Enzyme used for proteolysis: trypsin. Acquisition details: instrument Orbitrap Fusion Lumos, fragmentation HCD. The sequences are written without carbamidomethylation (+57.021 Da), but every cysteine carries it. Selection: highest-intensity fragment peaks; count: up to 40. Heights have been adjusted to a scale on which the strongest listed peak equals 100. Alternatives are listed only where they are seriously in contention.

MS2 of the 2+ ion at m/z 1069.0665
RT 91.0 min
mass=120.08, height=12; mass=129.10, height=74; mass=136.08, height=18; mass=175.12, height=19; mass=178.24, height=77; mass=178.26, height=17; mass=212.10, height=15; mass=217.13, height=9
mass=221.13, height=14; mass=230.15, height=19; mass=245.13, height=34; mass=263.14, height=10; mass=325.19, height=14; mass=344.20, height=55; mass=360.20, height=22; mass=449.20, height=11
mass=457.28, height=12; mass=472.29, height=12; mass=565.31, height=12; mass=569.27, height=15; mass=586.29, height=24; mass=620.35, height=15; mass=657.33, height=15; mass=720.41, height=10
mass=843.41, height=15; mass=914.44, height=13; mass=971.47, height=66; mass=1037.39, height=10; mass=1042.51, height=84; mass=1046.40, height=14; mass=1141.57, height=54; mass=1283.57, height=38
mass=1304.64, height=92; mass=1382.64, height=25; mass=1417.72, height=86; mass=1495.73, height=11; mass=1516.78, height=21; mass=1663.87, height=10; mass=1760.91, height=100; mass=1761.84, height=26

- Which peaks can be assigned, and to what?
  y1 +R	175.12
y3 +GQ	360.20
y5 +PE	586.29
y6 +A	657.33
y7 +W	843.41
y8 +A	914.44
y9 +G	971.47
y10 +A	1042.51
y11 +V	1141.57
y12 +Y	1304.64
y13 +I	1417.72
y14 +V	1516.78
y15 +F	1663.87
y16 +P	1760.91
b6	720.41
y5-NH3	569.27
a2	221.13
int(PF-CO)	217.13
int(TK)	230.15
int(PF)	245.13
int(YV)	263.14
int(PFV)	344.20
int(PFVI)	457.28
int(KPFV)	472.29
int(PFVIY)	620.35
F immonium	120.08
Y immonium	136.08

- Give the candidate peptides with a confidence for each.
  #1 FTKPFVIYVAGAWAPEGQR - firm, 99%